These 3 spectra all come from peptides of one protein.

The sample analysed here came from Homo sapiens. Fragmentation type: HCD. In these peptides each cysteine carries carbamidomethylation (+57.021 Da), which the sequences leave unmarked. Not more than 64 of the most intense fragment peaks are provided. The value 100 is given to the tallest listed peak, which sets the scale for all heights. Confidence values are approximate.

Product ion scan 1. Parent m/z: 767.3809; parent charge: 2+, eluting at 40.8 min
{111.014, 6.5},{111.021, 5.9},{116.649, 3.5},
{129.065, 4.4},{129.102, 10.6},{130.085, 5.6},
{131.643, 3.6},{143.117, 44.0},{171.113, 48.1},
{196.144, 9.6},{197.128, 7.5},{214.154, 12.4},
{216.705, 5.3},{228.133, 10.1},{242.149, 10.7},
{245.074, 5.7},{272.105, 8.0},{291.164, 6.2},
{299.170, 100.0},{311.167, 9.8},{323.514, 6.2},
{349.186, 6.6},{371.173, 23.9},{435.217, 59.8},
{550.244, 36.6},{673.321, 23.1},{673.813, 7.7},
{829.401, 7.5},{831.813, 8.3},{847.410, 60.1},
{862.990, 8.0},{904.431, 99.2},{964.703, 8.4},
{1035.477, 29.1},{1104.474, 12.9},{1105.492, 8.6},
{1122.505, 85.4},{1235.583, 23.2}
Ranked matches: {"AVQISMGPSLDGSSGK": 0.99}
Matched peaks:
* 291.164 = y3 +SGK
* 435.217 = y5 +GS
* 550.244 = y6 +D
* 847.410 = y9 +PSL
* 904.431 = y10 +G
* 1035.477 = y11 +M
* 1122.505 = y12 +S
* 1235.583 = y13 +I
* 171.113 = b2 +AV
* 299.170 = b3 +Q
* 129.102 = y1-H2O
* 130.085 = y1-NH3
* 829.401 = y9-H2O
* 673.321 = y14-H2O++
* 673.813 = y14-NH3++
* 143.117 = a2
* 214.154 = int. QI-CO
* 228.133 = int. VQ
* 242.149 = int. QI

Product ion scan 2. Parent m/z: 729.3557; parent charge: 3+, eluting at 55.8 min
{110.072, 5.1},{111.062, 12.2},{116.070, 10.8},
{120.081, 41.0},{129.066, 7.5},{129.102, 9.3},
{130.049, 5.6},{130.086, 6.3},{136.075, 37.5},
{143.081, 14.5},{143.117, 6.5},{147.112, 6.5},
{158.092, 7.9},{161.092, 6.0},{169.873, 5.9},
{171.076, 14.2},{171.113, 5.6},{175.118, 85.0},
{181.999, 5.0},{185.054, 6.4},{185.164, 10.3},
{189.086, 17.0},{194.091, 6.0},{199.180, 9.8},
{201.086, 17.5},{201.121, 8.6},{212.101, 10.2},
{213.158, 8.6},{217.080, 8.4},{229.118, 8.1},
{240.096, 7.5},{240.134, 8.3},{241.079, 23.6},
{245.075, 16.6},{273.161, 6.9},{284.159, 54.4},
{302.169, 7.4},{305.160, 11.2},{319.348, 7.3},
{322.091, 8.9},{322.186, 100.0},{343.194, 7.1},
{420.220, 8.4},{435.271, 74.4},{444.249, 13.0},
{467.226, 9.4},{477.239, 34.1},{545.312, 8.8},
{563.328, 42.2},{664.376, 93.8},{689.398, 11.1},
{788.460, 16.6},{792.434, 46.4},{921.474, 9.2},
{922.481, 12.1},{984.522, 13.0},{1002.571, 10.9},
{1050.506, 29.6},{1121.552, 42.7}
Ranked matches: {"STLYSGLDEVAEEQTQLFR": 0.99}
Matched peaks:
* 175.118 = y1 +R
* 322.186 = y2 +F
* 435.271 = y3 +L
* 563.328 = y4 +Q
* 664.376 = y5 +T
* 792.434 = y6 +Q
* 921.474 = y7 +E
* 1121.552 = y9 +AE
* 189.086 = b2 +ST
* 302.169 = b3 +L
* 158.092 = y1-NH3
* 305.160 = y2-NH3
* 171.076 = b2-H2O
* 284.159 = b3-H2O
* 161.092 = a2
* 143.117 = int. GL-CO
* 171.113 = int. GL
* 201.086 = int. AE
* 201.121 = int. LD-CO
* 217.080 = int. DE-CO
* 229.118 = int. LD
* 245.075 = int. DE
* 343.194 = int. TQL
* 120.081 = imm F
* 136.075 = imm Y

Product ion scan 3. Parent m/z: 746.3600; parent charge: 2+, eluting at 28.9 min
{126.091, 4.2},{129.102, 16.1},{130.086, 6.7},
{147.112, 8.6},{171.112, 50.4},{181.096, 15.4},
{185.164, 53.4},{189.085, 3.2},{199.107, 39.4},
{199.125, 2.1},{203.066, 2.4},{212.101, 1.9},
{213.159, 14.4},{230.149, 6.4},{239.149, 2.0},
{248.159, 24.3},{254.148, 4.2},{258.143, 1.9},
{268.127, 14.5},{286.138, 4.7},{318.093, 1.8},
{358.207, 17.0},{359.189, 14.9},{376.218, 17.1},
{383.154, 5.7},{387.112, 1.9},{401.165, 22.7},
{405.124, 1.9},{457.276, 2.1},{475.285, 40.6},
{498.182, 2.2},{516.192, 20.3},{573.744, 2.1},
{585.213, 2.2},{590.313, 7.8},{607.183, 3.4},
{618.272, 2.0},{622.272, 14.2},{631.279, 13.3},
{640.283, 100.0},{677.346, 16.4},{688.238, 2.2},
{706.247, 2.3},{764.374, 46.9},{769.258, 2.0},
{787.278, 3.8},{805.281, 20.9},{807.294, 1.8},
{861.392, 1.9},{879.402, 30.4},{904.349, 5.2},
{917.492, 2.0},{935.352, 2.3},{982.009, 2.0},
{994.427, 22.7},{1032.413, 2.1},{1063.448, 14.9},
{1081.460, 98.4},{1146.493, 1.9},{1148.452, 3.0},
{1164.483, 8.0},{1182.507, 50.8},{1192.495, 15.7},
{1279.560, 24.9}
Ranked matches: {"VIPTSDDSSDVQTK": 0.99}
Matched peaks:
* 147.112 = y1 +K
* 248.159 = y2 +T
* 376.218 = y3 +Q
* 475.285 = y4 +V
* 590.313 = y5 +D
* 677.346 = y6 +S
* 764.374 = y7 +S
* 879.402 = y8 +D
* 994.427 = y9 +D
* 1081.460 = y10 +S
* 1182.507 = y11 +T
* 1279.560 = y12 +P
* 640.283 = y12++
* 213.159 = b2 +VI
* 129.102 = y1-H2O
* 130.086 = y1-NH3
* 230.149 = y2-H2O
* 358.207 = y3-H2O
* 359.189 = y3-NH3
* 457.276 = y4-H2O
* 861.392 = y8-H2O
* 1063.448 = y10-H2O
* 631.279 = y12-H2O++
* 185.164 = a2
* 171.112 = int. PT-CO
* 181.096 = int. PT-H2O
* 189.085 = int. TS
* 199.107 = int. PT
* 203.066 = int. SD
* 268.127 = int. PTS-H2O
* 286.138 = int. PTS
* 318.093 = int. SDD
* 401.165 = int. PTSD
* 405.124 = int. SDDS
* 516.192 = int. PTSDD

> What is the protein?
Cyclic AMP-dependent transcription factor ATF-6 beta (ATF6B, Q99941).

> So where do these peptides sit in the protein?
STLYSGLDEVAEEQTQLFR (32-50), VIPTSDDSSDVQTK (151-164), AVQISMGPSLDGSSGK (220-235).

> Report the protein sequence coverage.
Covered residues: 49/703 (7%).